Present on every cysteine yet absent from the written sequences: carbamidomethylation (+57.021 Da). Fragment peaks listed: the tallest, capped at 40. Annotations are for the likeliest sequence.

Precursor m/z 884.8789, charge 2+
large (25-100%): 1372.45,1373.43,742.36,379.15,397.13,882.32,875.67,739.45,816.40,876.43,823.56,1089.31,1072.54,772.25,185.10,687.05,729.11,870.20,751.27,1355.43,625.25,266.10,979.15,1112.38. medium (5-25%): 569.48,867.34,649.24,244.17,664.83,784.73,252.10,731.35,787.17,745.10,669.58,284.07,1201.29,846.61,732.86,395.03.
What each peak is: 284.07 [y2 +EK(+8)], 882.32 [y7], 1112.38 [y9 +DD], 1372.45 [y11 +PY], 687.05 [y11++], 751.27 [y12++ +E], 397.13 [b3 +K(+8)ME], 772.25 [b6 +PYD], 266.10 [y2-H2O], 1355.43 [y11-NH3], 742.36 [y12-H2O++], 379.15 [b3-H2O], 870.20 [b7-NH3], 875.67 [p-H2O++], 1373.43 [y11 isotope]
Match: K(+8)MEPYDDHSNMEEK(+8)
Conf.: almost certain, 99%
PTMs: a heavy SILAC label on K1 and a heavy SILAC label on K14
Calculated mass: 1767.7415 Da
Precursor mass error: +1.0 ppm
Intensity explained: 49%
Bond coverage: 6 of 13
Source protein: HAUS augmin-like complex subunit 6 (HAUS6, Q7Z4H7)
Observed mass: 1767.743 Da
Residues the ladder does not order: K1-M2, P4-Y5, H8-E12, E13-K14

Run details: Sample organism: Homo sapiens. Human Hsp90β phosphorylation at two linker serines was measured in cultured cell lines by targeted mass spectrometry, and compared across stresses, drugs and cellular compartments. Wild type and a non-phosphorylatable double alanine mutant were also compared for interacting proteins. The experiment used Orbitrap Fusion as its mass spectrometer. MS2 resolution: low (0.5 m/z tolerance).